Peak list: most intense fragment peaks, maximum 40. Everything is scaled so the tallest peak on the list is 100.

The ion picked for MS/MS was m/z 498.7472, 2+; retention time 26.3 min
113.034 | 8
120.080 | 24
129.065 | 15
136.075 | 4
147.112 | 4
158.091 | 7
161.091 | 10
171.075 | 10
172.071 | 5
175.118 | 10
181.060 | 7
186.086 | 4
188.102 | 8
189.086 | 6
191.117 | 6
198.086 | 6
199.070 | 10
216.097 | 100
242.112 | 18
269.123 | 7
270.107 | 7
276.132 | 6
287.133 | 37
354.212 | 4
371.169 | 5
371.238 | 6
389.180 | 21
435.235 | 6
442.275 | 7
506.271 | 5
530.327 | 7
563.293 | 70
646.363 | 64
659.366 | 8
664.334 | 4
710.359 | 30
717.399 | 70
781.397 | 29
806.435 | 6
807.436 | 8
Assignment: TNAFGAIM(+15.99)R (prob. 99%)
Molecular formula: C42H69N13O13S
Precursor mass error: -6.0 ppm
Share of listed intensity explained: 82%
Order taken from the database: T1-N2, I7-M8
Annotation: y1 at 175.12 | y3 at 435.24 | y4 at 506.27 | y5 at 563.29 | y6 at 710.36 | y7 at 781.40 | b2 at 216.10 | b3 at 287.13 | y1-NH3 at 158.09 | y3-CH4SO at 371.24 | y4-CH4SO at 442.28 | y6-CH4SO at 646.36 | y7-CH4SO at 717.40 | b2-H2O at 198.09 | b2-NH3 at 199.07 | b3-H2O at 269.12 | b3-NH3 at 270.11 | a2 at 188.10 | internal-GA at 129.07 | internal-NA at 186.09 | internal-AFG at 276.13 | internal-GAIM(+15.99) at 389.18 | imm F at 120.08

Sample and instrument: The material is from Flavobacterium johnsoniae UW101. Digestion protease: trypsin. Instrument = Orbitrap Fusion Lumos.